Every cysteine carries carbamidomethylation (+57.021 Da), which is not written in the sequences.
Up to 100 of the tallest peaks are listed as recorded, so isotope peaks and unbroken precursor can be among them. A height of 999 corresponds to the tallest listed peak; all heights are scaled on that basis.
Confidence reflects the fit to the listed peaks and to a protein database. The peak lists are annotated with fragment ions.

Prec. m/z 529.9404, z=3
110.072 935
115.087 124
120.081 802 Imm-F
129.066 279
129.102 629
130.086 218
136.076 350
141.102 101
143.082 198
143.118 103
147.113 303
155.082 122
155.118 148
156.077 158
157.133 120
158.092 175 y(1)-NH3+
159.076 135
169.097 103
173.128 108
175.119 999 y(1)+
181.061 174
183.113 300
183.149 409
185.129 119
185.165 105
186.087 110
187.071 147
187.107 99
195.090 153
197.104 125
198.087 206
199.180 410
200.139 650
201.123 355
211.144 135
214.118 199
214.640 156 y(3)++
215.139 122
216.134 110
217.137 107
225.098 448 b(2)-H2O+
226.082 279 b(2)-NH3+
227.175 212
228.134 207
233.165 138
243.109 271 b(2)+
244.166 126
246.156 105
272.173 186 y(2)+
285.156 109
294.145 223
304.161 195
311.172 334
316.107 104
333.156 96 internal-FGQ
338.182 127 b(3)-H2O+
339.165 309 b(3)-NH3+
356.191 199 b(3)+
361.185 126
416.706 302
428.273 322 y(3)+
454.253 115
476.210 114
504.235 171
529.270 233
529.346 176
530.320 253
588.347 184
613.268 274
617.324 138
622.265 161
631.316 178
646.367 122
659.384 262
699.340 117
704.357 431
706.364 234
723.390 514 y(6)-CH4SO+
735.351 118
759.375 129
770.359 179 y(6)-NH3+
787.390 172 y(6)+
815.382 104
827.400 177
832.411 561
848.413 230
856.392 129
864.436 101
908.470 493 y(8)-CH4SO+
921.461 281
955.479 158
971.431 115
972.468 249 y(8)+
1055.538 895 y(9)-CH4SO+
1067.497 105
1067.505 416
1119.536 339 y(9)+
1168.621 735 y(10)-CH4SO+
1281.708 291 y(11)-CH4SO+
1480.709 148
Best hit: QNILFGQPM[Oxidation]DRPR (99%)
PTMs: oxidation on M9 | Molecular formula: C68H110N22O20S | Error: +0.4 ppm | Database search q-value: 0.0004 | Precursor neutral mass: 1586.799 Da

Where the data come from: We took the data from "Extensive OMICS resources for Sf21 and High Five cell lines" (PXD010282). The study covers Spodoptera frugiperda and Trichoplusia ni. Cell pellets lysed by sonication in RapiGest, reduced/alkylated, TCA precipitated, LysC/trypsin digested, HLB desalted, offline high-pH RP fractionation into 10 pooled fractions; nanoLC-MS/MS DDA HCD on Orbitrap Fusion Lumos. The sample: strain: Sf21; material: cells; extract: tryptic peptides, high pH reversed-phase prefractionated; method: MaxQuant Andromeda peak list, HCD FTMS. Enzymatic digestion was performed using trypsin. Where isotope peaks gave a fragment's charge, it was converted to its singly charged m/z.